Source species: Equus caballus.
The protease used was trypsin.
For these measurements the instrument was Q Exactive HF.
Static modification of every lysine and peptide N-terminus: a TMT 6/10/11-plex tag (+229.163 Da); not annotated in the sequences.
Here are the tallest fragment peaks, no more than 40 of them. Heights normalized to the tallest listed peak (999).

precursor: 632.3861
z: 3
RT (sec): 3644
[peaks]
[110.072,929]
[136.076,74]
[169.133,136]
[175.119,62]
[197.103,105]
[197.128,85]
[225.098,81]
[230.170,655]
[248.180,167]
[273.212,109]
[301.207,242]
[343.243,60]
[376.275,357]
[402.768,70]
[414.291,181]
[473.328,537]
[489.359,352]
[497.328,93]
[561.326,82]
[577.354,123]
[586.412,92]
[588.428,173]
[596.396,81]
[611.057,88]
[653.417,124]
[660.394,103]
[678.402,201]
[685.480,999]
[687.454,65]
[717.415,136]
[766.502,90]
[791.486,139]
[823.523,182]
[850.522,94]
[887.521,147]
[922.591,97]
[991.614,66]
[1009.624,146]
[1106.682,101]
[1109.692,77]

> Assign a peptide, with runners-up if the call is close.
M(+15.99)ALVGLGVSHPVLK
Probability: 98%
Could also be: none

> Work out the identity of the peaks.
H immonium: 110.072
int PV-CO: 169.133
int SH-CO: 197.103
int PV: 197.128
int SH: 225.098
cleaved tag: 230.170
y4++: 343.243
y1+: 376.275
y2+: 489.359
b3-CH4SO+: 497.328
b3+: 561.326
y3+: 588.428
b4-CH4SO+: 596.396
precursor-CH4SO+++: 611.057
b5-CH4SO+: 653.417
b4+: 660.394
y4+: 685.480
b5+: 717.415
b6-CH4SO+: 766.502
b7-CH4SO+: 823.523
b7+: 887.521
b8-CH4SO+: 922.591
y7-NH3+: 991.614
b9-CH4SO+: 1009.624

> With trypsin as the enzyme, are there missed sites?
None were missed.

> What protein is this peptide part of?
Ubiquinol-cytochrome c reductase core protein 2 (UQCRC2, A0A3Q2HD59), residues 218 to 231; the same sequence is also encoded elsewhere (other genes: 1).

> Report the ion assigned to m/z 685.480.
m/z 685.480 is assigned as y4+, that is, the last 4 residues (PVLK), charge 1+.